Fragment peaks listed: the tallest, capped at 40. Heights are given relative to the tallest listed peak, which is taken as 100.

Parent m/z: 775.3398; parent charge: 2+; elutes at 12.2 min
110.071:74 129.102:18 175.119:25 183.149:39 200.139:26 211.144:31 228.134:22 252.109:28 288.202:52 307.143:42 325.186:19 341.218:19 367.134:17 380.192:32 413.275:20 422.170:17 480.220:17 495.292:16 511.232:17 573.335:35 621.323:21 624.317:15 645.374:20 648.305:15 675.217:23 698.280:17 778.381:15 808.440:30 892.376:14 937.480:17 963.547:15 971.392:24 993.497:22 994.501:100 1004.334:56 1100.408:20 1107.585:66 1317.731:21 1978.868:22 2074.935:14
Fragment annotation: 307.143: y2 +C[Carbamidomethyl]K; 422.170: y3 +D; 698.280: y5 +FE; 971.392: y7 +SW; 252.109: b2 +HN; 367.134: b3 +D; 480.220: b4 +L; 129.102: y1-H2O; 648.305: b6-H2O; 110.071: imm(H)
Assignment: HNDLVSWFEDC[Carbamidomethyl]K (confidence 0.99)
PTMs: carbamidomethylation on C11
Precursor mass error: -1.1 ppm
Intensity explained: 24%
Backbone bonds with an ion: 7 of 11
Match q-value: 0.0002
Residues the ladder does not order: H1-N2, S6-W7, F8-E9, C11-K12

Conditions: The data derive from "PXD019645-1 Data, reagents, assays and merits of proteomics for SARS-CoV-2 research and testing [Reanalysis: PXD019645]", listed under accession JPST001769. Digest: trypsin. MS instrument: Orbitrap Fusion Lumos.